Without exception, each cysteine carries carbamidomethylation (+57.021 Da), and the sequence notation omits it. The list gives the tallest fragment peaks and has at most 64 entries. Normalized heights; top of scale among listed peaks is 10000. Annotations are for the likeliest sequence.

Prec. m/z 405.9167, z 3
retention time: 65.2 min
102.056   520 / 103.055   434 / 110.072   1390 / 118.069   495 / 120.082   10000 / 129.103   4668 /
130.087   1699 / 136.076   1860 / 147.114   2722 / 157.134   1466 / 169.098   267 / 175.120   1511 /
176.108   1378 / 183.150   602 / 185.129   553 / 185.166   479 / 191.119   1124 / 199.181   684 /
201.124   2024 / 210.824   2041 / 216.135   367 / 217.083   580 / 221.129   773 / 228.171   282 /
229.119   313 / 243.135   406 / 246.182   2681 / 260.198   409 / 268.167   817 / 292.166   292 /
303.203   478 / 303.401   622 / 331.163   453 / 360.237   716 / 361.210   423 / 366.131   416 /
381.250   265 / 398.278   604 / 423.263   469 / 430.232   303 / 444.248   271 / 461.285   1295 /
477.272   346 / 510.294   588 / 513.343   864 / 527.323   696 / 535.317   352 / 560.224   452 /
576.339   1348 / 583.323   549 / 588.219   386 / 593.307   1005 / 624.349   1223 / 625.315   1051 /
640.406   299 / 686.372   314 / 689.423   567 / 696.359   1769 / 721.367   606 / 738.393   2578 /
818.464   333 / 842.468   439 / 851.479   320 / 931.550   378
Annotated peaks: y1 +K = 147.114 | y2 +V = 246.182 | y3 +D = 361.210 | y5 +SK = 576.339 | y6 +I = 689.423 | y7 +E = 818.464 | y8 +L = 931.550 | b4 = 398.278 | b5 +E = 527.323 | b6 +I = 640.406 | b10^2 = 535.317 | y1-18 = 129.103 | y1-17 = 130.087 | y2-18 = 228.171 | b2-17 = 169.098 | b3-17 = 268.167 | b4-17 = 381.250 | b5-17 = 510.294 | b9-17^2 = 477.272 | internal SKD = 331.163 | internal SKDV = 430.232 | internal ISKD = 444.248 | E immonium = 102.056
Ranked matches:
1) KGVLEISKDVK (confidence 99%)
Modifications: none
Chemical formula: C54H98N14O17
Calculated monoisotopic mass: 1214.7234 Da
Bond coverage: 7 of 10
Measured neutral mass: 1214.728 Da
Order not shown by the fragments: K1-V3, S7-K8

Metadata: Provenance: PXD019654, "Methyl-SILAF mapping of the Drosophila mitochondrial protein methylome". Sample: Drosophila melanogaster. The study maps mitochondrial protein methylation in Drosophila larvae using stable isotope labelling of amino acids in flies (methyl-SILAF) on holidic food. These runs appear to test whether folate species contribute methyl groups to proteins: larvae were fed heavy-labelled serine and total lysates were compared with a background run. Digestion protease: trypsin. MS/MS fragmentation: HCD.